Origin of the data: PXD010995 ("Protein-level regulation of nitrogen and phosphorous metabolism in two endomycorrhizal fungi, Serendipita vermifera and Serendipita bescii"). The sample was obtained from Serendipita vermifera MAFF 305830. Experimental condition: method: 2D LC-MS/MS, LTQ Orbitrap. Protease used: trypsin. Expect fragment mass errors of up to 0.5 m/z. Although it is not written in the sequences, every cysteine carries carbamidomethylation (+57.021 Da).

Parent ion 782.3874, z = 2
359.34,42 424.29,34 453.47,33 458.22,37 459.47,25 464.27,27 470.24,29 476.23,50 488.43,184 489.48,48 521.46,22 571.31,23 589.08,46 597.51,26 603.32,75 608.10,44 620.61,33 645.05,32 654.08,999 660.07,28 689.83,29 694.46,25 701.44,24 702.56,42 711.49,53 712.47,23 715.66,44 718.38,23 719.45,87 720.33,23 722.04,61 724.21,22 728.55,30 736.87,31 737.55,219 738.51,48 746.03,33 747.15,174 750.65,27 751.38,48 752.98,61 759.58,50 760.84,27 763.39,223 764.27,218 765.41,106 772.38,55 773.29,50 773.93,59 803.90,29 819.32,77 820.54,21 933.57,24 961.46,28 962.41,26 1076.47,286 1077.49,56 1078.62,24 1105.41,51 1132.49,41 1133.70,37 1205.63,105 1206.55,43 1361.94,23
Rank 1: unknown